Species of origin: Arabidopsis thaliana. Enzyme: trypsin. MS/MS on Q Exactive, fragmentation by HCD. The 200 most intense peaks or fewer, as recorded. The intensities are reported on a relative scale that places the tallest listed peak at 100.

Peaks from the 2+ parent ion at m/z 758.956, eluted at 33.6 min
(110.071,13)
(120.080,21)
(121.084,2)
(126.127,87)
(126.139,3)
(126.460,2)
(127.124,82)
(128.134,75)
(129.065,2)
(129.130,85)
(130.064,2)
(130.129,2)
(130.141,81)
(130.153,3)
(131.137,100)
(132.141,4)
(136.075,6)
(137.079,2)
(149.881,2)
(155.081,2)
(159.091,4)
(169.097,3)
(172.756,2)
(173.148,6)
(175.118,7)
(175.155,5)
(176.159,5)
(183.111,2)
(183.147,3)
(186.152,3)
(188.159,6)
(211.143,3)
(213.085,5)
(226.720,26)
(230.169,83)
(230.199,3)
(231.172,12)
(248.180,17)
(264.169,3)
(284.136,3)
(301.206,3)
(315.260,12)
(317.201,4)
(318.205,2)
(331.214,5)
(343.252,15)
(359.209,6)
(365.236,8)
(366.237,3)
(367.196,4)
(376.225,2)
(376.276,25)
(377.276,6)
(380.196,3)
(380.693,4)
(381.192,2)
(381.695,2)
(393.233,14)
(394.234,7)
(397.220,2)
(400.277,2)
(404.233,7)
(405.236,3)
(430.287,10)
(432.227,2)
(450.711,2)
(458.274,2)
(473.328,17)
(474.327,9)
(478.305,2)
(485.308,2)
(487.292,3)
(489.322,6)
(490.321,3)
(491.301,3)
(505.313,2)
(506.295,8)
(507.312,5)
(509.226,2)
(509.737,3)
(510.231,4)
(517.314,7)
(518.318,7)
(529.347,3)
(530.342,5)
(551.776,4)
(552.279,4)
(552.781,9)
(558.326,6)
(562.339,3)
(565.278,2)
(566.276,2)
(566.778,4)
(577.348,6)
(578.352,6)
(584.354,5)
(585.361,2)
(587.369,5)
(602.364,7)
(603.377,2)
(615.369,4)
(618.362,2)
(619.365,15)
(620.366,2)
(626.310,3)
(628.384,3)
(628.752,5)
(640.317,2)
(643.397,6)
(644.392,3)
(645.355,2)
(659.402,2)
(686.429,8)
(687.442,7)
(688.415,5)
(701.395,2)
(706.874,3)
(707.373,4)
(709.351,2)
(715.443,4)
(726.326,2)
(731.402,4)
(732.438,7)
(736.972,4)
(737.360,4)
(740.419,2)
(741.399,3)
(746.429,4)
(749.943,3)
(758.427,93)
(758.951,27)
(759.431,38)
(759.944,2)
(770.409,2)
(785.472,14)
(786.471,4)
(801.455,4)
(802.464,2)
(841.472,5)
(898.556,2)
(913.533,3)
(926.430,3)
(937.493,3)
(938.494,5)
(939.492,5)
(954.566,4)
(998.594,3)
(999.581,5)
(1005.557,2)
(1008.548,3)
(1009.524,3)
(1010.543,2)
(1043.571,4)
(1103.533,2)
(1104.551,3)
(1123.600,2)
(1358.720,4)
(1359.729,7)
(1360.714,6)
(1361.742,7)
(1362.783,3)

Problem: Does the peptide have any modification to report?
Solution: Yes. To report: a TMT 6/10/11-plex tag on the N-terminus and a TMT 6/10/11-plex tag on K10.

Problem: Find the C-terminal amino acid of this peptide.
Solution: K = lysine.

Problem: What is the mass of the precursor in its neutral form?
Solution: 1515.897 Da, from (m/z − 1.00728) × 2.

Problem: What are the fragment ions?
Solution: 376.28 -> y1 +K(+229.16) | 530.34 -> y3 +PG | 587.37 -> y4 +G | 688.42 -> y5 +T | 785.47 -> y6 +P | 393.23 -> y6²⁺ | 898.56 -> y7 +L | 359.21 -> b1 +(+229.16)-E | 619.37 -> b3 +FL | 732.44 -> b4 +L | 331.21 -> a1 | 749.94 -> prec-H2O²⁺ | 758.95 -> prec²⁺ | 120.08 -> Imm-F | 230.17 -> tag ion | 126.13 -> tag reporter | 127.12 -> tag reporter | 128.13 -> tag reporter | 129.13 -> tag reporter | 130.13 -> tag reporter | 130.14 -> tag reporter | 131.14 -> tag reporter | 121.08 -> Imm-F isotope | 132.14 -> tag reporter isotope | 231.17 -> tag ion isotope | 377.28 -> y1 isotope | 620.37 -> b3 isotope | 786.47 -> y6 isotope

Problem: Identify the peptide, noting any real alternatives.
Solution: (+229.16)-EFLLPTGPGK(+229.16) 98%

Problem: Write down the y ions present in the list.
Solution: y1, y3, y4, y5, y6 and y7.

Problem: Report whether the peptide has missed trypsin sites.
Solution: No, none.

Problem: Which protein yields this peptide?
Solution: Probable receptor-like protein kinase At1g30570 (At1g30570, Q9SA72), residues 167 to 176 (shared; other genes: 2).

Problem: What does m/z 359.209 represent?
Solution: The signal at m/z 359.209 corresponds to b1, namely the first residue (E), charge 1+.